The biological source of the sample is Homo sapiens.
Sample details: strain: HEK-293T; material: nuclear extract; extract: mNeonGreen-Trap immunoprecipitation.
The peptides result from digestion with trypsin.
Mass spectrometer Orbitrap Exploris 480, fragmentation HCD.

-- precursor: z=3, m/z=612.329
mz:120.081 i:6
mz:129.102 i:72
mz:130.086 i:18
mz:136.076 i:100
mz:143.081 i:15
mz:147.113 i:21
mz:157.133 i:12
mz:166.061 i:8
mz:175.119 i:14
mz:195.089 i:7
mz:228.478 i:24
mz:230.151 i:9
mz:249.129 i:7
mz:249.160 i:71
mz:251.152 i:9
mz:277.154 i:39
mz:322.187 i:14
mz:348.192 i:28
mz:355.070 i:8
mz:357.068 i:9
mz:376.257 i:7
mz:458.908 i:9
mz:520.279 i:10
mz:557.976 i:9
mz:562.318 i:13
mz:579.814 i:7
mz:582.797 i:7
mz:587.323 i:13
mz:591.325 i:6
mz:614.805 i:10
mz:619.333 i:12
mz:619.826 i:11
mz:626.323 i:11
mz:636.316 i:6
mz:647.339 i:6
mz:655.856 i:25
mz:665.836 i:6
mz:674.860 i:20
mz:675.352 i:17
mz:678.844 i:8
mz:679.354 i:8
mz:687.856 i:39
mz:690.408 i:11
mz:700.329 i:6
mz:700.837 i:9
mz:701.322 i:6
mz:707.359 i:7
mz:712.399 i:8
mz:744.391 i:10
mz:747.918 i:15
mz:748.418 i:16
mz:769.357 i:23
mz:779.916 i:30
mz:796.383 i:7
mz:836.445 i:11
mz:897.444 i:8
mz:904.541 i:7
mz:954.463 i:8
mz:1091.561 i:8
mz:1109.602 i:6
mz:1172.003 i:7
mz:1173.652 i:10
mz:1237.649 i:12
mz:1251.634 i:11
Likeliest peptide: YLAIHGM[+15.9949]ETLKGETKK
Chance of being right: 0.99
Monoisotopic mass: 1833.9659 Da
Intensity explained: 68%
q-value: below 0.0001
Protein: Zinc finger protein 346 (ZNF346, Q9UL40)
Position in protein: 104-119
Order not fixed by the main ion series: G6-E8, T9-L10, T14-K15
Explained peaks: {"imm Y": 136.076, "y1-H2O": 129.102, "a2": 249.160, "y12 2+": 687.856, "b2": 277.154, "y14 2+": 779.916, "b3": 348.192, "y12-CH4SO 2+": 655.856, "y1": 147.113, "y1-NH3": 130.086, "y14-CH4SO 2+ isotope": 748.418, "y14-CH4SO 2+": 747.918, "internal AIH": 322.187, "y5": 562.318, "y11-CH4SO 2+": 587.323, "y11 2+": 619.333, "y11": 1237.649, "y6": 690.408, "y15 2+": 836.445, "y14 3+": 520.279, "y11-CH4SO": 1173.652, "y13 2+": 744.391, "internal IH": 251.152, "internal TK": 230.151, "y15 3+": 557.976, "y12-H2O 2+": 678.844, "y12-NH3 2+": 679.354, "y13-CH4SO 2+": 712.399, "internal HG": 195.089, "y3": 376.257, "y8": 904.541, "b12 2+": 665.836}